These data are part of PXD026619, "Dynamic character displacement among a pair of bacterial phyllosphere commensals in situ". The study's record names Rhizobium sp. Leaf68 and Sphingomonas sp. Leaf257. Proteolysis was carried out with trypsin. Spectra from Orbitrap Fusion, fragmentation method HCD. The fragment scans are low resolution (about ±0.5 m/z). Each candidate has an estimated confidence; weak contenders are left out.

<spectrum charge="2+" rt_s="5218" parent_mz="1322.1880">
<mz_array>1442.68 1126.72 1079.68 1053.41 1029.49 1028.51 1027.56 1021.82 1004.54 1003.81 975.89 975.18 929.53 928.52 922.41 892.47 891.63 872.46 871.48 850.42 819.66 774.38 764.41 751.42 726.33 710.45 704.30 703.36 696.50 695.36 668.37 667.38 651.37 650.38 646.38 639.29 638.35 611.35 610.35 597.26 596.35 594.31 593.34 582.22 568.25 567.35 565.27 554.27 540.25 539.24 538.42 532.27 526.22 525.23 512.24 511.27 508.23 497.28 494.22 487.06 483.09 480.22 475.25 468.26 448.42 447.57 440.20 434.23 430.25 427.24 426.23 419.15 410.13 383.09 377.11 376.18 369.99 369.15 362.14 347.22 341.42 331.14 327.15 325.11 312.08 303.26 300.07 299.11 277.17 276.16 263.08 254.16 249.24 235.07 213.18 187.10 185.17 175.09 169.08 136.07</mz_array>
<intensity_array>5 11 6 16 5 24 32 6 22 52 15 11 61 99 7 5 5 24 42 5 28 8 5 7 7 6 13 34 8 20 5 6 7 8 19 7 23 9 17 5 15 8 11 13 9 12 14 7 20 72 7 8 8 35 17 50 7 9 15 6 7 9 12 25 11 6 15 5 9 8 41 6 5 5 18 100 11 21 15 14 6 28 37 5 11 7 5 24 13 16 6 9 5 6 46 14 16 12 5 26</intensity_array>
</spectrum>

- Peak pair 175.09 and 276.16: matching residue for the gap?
  The gap equals 101.07 and corresponds to threonine (T), which has a residue mass of 101.05.

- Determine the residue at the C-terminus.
  Arginine, symbol R.

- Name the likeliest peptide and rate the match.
  VIYYVGPVDPVGEEVVGPAGPTTATR (0.99)

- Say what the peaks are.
  376.18 = b3; 928.52 = y10; 539.24 = b4; 929.53 = y10 iso1; 1003.81 = y21^2+; 511.27 = a4; 213.18 = b2; 871.48 = y9; 703.36 = y7; 1027.56 = y11; 819.66 = y17^2+; 136.07 = imm(Y); 1028.51 = y11 iso1; 872.46 = y9 iso1; 638.35 = b5; 695.36 = b6; 540.25 = b4 iso1; 646.38 = y6; 377.11 = b3 iso1; 610.35 = a5; 185.17 = a2; 276.16 = y2; 347.22 = y3; 704.30 = y7 iso1; 175.09 = y1; 975.18 = y20^2+; 1126.72 = y12; 430.25 = y4-H2O; 774.38 = y8 or b7-H2O; 696.50 = b6 iso1; 532.27 = y5-NH3; 639.29 = b5 iso1; 667.38 = a6; 891.63 = b8; 764.41 = a7

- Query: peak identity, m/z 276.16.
  mz=276.16; ion=y2; description=the last 2 residues (TR), charge 1+